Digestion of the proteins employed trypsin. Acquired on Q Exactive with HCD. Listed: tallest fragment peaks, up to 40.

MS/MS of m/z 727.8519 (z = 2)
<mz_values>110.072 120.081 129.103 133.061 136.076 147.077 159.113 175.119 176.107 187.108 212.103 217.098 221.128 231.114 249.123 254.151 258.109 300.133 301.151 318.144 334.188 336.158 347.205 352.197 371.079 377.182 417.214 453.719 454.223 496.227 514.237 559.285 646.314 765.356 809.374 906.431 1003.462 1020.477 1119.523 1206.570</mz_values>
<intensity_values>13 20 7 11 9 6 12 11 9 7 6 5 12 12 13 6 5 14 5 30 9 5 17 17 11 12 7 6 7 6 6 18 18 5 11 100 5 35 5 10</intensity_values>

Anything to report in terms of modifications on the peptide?
Nope.

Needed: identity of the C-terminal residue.
That is arginine (R).

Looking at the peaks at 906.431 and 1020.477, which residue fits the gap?
Difference 114.046, in line with asparagine (N) (residue mass 114.043).

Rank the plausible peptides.
FTSVNPYSPDATR (99%)

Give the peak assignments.
- 175.119: y1
- 347.205: y3
- 559.285: y5
- 906.431: y8
- 453.719: y8++
- 1020.477: y9
- 1119.523: y10
- 1206.570: y11
- 249.123: b2
- 336.158: b3
- 646.314: b6
- 809.374: b7
- 1003.462: y9-NH3
- 231.114: b2-H2O
- 318.144: b3-H2O
- 417.214: b4-H2O
- 221.128: a2
- 159.113: internal SV-CO
- 187.108: internal SV
- 212.103: internal NP
- 301.151: internal SVN
- 120.081: imm(F)
- 136.076: imm(Y)
- 454.223: y8++ isotope

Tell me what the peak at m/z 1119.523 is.
The signal at m/z 1119.523 is annotated y10: the last 10 residues (VNPYSPDATR), charge 1+.

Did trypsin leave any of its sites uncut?
Zero.